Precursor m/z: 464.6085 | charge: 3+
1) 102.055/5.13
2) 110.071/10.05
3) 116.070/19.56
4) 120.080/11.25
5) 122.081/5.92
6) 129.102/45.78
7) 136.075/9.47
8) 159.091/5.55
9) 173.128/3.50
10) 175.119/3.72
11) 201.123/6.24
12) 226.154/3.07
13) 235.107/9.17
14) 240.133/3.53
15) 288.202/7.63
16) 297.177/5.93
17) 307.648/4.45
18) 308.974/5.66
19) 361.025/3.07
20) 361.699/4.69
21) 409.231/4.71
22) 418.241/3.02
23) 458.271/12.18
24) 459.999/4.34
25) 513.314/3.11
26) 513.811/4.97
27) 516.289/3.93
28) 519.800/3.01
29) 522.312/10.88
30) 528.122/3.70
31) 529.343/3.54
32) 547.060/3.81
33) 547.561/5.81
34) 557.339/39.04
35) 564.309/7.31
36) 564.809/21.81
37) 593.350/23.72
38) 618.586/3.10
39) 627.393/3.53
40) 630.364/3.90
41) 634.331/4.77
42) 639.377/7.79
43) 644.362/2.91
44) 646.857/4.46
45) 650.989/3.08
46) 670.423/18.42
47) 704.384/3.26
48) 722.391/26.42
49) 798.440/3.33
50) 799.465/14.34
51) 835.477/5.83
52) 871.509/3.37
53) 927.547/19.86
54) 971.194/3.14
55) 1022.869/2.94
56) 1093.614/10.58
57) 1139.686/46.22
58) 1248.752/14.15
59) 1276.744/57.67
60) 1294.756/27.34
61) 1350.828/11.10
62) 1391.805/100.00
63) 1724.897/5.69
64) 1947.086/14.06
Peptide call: SRITVLEALRHP
Match confidence: confident
Mods: none; Error: -0.6 ppm; Explained intensity: 59%; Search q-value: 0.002; Observed mass: 1390.804 Da; Order not fixed by the main ion series: S1-T4
Peaks accounted for: E immonium (102.055), H immonium (110.071), y1 (116.070), int(TV-CO) (173.128), int(TV) (201.123), y5++ (297.177), y6++ (361.699), y3 (409.231), y7++ (418.241), b4 (458.271), y4 (522.312), a5 (529.343), b5 (557.339), y5 (593.350), b11-NH3++ (630.364), b6 (670.423), y6-H2O (704.384), y6 (722.391), b7 (799.465), y7 (835.477), b10 (1139.686), a11 (1248.752), b11 (1276.744), prec (1391.805)

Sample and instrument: The specimen is from Bos taurus. Immunopeptidomics of Theileria parva-infected bovine lymphocyte cell lines with defined BoLA genotypes, to identify parasite peptides presented by BoLA-I and BoLA-DR as candidate T-cell antigens. These runs hold BoLA-DR (ILA-21) eluted peptides from individual cell lines, split into pooled odd and even HPLC fractions. The experiment did not involve protease digestion of the sample.